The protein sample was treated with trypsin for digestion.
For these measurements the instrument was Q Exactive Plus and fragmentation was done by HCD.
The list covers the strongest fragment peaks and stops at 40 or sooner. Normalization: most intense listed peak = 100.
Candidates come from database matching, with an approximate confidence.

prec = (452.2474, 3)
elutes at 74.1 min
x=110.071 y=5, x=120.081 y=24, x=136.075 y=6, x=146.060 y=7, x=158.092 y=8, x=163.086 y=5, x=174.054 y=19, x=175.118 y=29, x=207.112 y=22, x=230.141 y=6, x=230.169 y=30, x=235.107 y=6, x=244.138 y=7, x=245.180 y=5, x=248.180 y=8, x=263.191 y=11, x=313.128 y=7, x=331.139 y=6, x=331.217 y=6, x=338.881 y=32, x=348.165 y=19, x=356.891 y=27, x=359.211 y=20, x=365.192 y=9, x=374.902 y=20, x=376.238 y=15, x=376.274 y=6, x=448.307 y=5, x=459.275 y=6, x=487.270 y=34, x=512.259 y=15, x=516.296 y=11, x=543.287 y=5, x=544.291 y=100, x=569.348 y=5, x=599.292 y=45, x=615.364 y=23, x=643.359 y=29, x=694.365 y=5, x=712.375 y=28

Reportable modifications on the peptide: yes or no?
Yes, it is modified: a TMT 6/10/11-plex tag on the N-terminus and oxidation to kynurenine on W8.

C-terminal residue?
The residue is arginine (R).

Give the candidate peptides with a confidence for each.
(+229.16)-EQGVLSFW(+3.99)R
Confidence: 90%

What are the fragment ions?
  175.118 y1
  365.192 y2
  512.259 y3
  599.292 y4
  712.375 y5
  359.211 b1
  487.270 b2
  544.291 b3
  643.359 b4
  158.092 y1-NH3
  348.165 y2-NH3
  694.365 y5-H2O
  331.217 a1
  459.275 a2
  516.296 a3
  615.364 a4
  207.112 int(SF-CO)
  235.107 int(SF)
  120.081 immonium F
  230.169 intact tag

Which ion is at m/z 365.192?
m/z: 365.192 | Ion: y2 | Description: the last 2 residues (WR), charge 1+

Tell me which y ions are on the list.
y1, y2, y3, y4 and y5.